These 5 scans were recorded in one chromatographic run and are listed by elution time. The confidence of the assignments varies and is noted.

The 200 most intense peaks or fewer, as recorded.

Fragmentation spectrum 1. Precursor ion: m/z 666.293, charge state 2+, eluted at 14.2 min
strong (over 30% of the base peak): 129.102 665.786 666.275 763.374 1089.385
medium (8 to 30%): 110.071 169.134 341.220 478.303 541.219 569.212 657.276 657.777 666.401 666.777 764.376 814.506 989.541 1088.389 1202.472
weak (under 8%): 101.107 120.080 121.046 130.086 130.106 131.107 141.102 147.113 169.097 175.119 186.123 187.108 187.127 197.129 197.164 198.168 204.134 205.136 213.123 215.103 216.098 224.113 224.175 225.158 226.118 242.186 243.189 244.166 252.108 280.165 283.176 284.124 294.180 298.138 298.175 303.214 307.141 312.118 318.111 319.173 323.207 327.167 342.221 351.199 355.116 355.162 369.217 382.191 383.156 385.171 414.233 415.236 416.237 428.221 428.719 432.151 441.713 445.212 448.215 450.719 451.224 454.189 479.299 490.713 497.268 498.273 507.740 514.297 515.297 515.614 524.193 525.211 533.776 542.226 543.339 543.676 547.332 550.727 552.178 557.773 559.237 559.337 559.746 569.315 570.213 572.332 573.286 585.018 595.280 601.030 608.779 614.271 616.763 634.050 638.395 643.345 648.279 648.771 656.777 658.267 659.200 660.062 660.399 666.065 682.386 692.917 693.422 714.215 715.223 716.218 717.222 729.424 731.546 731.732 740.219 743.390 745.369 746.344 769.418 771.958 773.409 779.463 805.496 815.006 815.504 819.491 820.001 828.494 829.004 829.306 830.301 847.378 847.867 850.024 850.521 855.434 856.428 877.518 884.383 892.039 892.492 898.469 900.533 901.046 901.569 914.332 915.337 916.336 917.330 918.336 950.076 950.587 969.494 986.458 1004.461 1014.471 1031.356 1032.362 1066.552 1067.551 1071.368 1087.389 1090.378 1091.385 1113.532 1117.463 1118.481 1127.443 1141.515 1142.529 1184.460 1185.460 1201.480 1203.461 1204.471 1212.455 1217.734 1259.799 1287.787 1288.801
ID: DVCNHPAFEGSR, probability 0.99
Calculated mass: 1330.5724 Da
Protein's organism: Akkermansia muciniphila
Precursor neutral mass: 1330.571 Da
Order not shown by the fragments: P6-A7, G10-S11
Marked peaks:
763.37 → y7
657.78 → parent-NH3++
110.07 → immonium H
764.38 → y7 iso1
541.22 → a5
657.28 → parent-H2O++
569.21 → b5
187.11 → a2
175.12 → y1
559.24 → y10++
319.17 → y3
450.72 → y8++
1117.46 → y10
215.10 → b2
595.28 → y5
608.78 → y11++
1014.47 → y9
318.11 → b3
542.23 → a5 iso1
120.08 → immonium F
432.15 → b4
355.12 → internal CNH
550.73 → y10-NH3++
507.74 → y9++
441.71 → y8-H2O++
454.19 → internal VCNH
382.19 → y7++
570.21 → b5 iso1
448.22 → y4
552.18 → b5-NH3
451.22 → y8++ iso1
746.34 → y7-NH3
745.37 → y7-H2O
884.38 → b8

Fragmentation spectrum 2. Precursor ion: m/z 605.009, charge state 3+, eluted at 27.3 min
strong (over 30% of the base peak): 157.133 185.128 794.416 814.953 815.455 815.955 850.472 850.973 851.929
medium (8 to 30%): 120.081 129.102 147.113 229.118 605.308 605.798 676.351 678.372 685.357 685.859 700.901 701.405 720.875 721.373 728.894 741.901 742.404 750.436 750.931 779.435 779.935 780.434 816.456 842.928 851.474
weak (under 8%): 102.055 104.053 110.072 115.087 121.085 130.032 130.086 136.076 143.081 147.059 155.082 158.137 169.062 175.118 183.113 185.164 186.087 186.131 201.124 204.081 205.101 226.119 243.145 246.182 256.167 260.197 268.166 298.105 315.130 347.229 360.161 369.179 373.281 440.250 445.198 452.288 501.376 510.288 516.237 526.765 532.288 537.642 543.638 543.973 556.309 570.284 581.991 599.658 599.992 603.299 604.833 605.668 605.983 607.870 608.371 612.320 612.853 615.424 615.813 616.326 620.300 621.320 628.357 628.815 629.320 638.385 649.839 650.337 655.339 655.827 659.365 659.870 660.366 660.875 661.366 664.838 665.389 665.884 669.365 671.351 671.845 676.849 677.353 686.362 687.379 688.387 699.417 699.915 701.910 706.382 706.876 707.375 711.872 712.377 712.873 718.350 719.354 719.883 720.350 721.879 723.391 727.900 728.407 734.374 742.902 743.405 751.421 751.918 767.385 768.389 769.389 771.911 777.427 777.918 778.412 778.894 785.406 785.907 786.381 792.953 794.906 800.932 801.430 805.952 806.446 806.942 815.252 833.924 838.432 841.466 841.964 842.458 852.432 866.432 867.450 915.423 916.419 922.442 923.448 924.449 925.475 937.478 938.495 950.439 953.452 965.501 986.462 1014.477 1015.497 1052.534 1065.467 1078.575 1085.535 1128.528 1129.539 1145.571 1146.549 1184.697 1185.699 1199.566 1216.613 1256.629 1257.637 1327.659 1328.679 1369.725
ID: IAAGCGRPLMEVNKLIK, probability 0.90
Calculated mass: 1812.0114 Da
Protein's organism: Akkermansia muciniphila
Precursor neutral mass: 1812.005 Da
Order not shown by the fragments: G4-C5, G6-R7, P8-V12
Marked peaks:
814.95 → y15++
815.46 → y15++ iso1
850.97 → y16++ iso1
850.47 → y16++
157.13 → a2
185.13 → b2
815.96 → y15++ iso2
851.47 → y16++ iso2
779.44 → y14++
779.94 → y14++ iso1
129.10 → y1-H2O
780.43 → y14++ iso2
721.37 → b14++ iso1
720.88 → b14++
229.12 → internal EV
147.11 → y1
816.46 → y15++ iso3
201.12 → internal EV-CO
260.20 → y2
104.05 → immonium M
373.28 → y3
806.45 → y15-NH3++
777.43 → b15++
712.38 → b14-H2O++ iso1
805.95 → y15-H2O++
711.87 → b14-H2O++
130.09 → y1-NH3
543.64 → y15+++
841.96 → y16-NH3++
243.15 → internal NK
543.97 → y15+++ iso1
806.94 → y15-NH3++ iso1
158.14 → a2 iso1
186.13 → b2 iso1
256.17 → b3
615.42 → y5
721.88 → b14++ iso2
699.42 → y12++
699.92 → y12++ iso1
1185.70 → y10 iso1
1184.70 → y10
501.38 → y4
143.08 → internal AA
712.87 → b14-H2O++ iso2
841.47 → y16-H2O++
115.09 → internal AA-CO
102.06 → immonium E
360.16 → internal MEV

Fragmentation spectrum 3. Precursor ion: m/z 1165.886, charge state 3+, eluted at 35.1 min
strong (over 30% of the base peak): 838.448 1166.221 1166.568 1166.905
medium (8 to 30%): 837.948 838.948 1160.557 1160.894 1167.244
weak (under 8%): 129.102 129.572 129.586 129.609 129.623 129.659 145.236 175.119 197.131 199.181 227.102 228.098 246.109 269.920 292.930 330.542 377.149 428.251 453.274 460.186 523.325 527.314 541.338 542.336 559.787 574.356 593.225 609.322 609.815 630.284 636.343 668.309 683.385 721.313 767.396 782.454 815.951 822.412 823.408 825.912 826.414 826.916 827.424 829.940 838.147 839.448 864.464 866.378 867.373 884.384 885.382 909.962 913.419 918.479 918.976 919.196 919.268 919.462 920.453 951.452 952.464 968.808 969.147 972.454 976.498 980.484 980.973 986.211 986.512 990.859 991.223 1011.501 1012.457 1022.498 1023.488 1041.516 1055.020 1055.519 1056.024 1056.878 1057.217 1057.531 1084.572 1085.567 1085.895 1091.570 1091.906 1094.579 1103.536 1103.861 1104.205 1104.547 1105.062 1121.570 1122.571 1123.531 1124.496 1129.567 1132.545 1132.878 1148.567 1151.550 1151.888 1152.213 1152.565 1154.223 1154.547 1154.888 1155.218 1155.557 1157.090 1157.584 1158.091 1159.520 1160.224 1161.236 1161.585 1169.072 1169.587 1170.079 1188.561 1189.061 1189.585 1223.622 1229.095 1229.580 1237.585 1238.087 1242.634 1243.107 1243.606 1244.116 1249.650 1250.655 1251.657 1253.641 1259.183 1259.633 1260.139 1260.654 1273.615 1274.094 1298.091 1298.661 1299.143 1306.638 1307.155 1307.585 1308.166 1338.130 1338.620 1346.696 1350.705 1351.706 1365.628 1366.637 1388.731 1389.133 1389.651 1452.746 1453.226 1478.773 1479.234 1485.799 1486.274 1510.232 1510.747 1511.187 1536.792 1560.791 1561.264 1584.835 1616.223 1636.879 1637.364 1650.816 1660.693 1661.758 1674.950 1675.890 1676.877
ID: TSGMTDKYQFEVSADGKNWTKVAEGEFSNLR, probability 0.99
Calculated mass: 3494.6412 Da
Protein's organism: Akkermansia muciniphila
Precursor neutral mass: 3494.636 Da
Order not shown by the fragments: T1-G3, T5-D6, E11-V12, A14-D15, G16-K17, G25-E26, F27-L30
Marked peaks:
1160.56 → parent-NH3+++ iso1
1160.89 → parent-NH3+++ iso2
1160.22 → parent-NH3+++
918.98 → y16++ iso1
1161.24 → parent-NH3+++ iso3
1022.50 → y9
918.48 → y16++
1103.54 → y10-H2O
1121.57 → y10
822.41 → y7
1055.52 → y19++ iso1
1122.57 → y10 iso1
1056.02 → y19++ iso2
175.12 → y1
1012.46 → b9
1238.09 → b22++ iso1
951.45 → y8
428.25 → internal KVAE
1350.71 → y12
1306.64 → y23++
884.38 → b8
1242.63 → y22++
1250.66 → y11 iso1
1055.02 → y19++
1104.55 → y10-H2O iso1
1249.65 → y11
1351.71 → y12 iso1
721.31 → b7
1237.59 → b22++
823.41 → y7 iso1
826.41 → y14++ iso1
636.34 → y5
1536.79 → y13
1229.10 → b22-NH3++
377.15 → b4
885.38 → b8 iso1
866.38 → b8-H2O
1660.69 → b15
1251.66 → y11 iso2
909.96 → y16-NH3++
827.42 → y14++ iso3
1159.52 → b10
1169.07 → y21++
228.10 → b3-H2O
1011.50 → y18++
1650.82 → y14
246.11 → b3
825.91 → y14++
593.23 → b6
826.92 → y14++ iso2
460.19 → b5-H2O

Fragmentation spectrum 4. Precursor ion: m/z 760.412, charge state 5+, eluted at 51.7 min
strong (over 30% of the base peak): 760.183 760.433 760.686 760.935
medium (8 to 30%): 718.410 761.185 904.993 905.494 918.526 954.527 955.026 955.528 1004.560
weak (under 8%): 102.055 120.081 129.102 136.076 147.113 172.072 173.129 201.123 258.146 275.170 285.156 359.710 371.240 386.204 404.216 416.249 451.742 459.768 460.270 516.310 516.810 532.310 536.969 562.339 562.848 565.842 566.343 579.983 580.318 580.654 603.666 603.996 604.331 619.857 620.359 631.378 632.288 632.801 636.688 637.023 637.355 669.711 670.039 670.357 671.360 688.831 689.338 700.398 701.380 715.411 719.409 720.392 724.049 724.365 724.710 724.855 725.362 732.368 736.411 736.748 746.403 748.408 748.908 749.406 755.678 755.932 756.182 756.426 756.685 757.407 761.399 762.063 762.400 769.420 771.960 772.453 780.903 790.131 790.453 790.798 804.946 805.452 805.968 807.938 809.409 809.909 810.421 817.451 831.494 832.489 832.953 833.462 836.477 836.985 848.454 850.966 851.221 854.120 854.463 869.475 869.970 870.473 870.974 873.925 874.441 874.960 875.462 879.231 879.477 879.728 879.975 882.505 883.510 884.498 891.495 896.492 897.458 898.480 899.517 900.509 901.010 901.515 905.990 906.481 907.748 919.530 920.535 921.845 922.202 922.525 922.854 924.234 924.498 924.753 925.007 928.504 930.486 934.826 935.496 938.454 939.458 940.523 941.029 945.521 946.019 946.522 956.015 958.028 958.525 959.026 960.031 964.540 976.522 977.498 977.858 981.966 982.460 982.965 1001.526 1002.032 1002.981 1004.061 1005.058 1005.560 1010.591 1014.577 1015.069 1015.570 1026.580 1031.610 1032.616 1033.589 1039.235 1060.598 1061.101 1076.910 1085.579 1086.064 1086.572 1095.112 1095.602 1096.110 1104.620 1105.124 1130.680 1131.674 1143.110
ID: NGLNATLLAKLEYLNPAGSVKDRIAQAMIDAAEAAGK, probability 0.30 or NGLNATILAKLEYLNPAGSVKDRIAQAMIDAAEAAGK, probability 0.30
Precursor neutral mass: 3797.024 Da
Marked peaks (first sequence):
129.10 → y1-H2O
1001.53 → y20++
619.86 → b12++
1085.58 → y22++
172.07 → b2
724.05 → y22+++
275.17 → y3
285.16 → b3
147.11 → y1
102.06 → immonium E
1002.03 → y20++ iso1
620.36 → b12++ iso1
258.15 → y3-NH3
762.40 → y23+++ iso1
136.08 → immonium Y
762.06 → y23+++
854.12 → y25+++
934.83 → y27+++
Apparently also in the isolation window: ITRPSDVLKLDQEIEAVVLSISVKEQK (4+), giving b3 371.24, y3 404.22, y4 532.31, y5 631.38, b6 670.36, y6 718.41, b7 769.42, y7 831.49, b8 882.51, y8 918.53, y9 1031.61, y10 1130.68

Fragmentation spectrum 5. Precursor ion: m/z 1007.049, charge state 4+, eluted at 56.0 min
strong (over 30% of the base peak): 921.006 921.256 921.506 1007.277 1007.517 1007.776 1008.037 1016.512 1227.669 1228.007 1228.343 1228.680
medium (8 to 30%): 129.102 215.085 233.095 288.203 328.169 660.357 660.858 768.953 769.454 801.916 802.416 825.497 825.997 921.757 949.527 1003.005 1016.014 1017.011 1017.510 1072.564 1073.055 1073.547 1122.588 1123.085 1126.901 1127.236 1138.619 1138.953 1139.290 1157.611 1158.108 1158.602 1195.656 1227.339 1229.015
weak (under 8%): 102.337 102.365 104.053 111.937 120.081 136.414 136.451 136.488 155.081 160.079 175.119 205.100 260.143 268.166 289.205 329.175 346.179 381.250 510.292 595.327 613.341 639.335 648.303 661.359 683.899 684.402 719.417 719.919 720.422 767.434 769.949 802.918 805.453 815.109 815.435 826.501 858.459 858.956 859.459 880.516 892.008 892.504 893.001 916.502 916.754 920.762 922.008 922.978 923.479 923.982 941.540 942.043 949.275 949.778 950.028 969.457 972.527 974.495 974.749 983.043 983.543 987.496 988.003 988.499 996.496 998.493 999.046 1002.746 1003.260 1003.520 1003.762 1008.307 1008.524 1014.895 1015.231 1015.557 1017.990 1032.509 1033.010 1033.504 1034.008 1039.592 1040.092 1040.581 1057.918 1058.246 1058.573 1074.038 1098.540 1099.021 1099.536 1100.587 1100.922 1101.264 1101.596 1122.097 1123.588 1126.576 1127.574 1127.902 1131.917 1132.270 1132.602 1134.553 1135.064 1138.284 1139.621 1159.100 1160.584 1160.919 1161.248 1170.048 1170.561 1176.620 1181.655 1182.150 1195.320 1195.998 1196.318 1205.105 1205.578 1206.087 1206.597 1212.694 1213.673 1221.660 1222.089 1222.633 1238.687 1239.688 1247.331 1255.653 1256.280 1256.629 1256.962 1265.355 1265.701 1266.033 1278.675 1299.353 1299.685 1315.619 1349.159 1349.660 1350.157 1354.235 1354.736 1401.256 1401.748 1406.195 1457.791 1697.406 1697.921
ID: MTIPGILEEKLSSALKAVLGEELPADFRASVTPSADLR, probability 0.90
Calculated mass: 4024.1555 Da
Protein's organism: Akkermansia muciniphila
Precursor neutral mass: 4024.167 Da
Order not shown by the fragments: M1-T2, P4-I6, E8-L15, E22-L23, P24-D26, F27-S30, V31-D36
Marked peaks:
1016.51 → y19++ iso1
288.20 → y2
1017.01 → y19++ iso2
1016.01 → y19++
660.36 → y12++
660.86 → y12++ iso1
328.17 → b3-H2O
215.09 → b2-H2O
1158.11 → y22++ iso1
233.10 → b2
1072.56 → y20++
1158.60 → y22++ iso2
802.42 → y15++ iso1
1157.61 → y22++
1017.51 → y19++ iso3
1227.34 → y35+++
801.92 → y15++
1122.10 → y21++
988.00 → y18++ iso1
1100.92 → y31+++ iso1
923.48 → y17++ iso1
661.36 → y12++ iso2
858.46 → y8
987.50 → y18++
1221.66 → y23++
268.17 → internal IPG
1101.26 → y31+++ iso2
1159.10 → y22++ iso3
1101.60 → y31+++ iso3
802.92 → y15++ iso2
892.50 → b17++ iso1
205.10 → a2
289.21 → y2 iso1
922.98 → y17++
988.50 → y18++ iso2
923.98 → y17++ iso2
104.05 → immonium M
329.18 → b3-H2O iso1
942.04 → b18++ iso1
1138.28 → y32+++
892.01 → b17++
859.46 → y8 iso1
1100.59 → y31+++
595.33 → b6-H2O
510.29 → internal PGILE
120.08 → immonium F
381.25 → internal IPGI
613.34 → b6
893.00 → b17++ iso2
639.34 → internal PGILEE
175.12 → y1
941.54 → b18++
346.18 → b3

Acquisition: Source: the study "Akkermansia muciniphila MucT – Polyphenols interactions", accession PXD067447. The sample originates from Akkermansia muciniphila ATCC BAA-835. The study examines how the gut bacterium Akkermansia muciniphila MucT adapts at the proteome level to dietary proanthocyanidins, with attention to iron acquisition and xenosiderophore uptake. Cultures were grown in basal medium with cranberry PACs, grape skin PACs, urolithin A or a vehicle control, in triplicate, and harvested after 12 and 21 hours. The sample: strain: MucT (ATCC BAA-835); material: cells; medium: basal medium; treatment: vehicle control; time: 12 h. Digestion: trypsin. Acquired on Orbitrap Exploris 480 with HCD.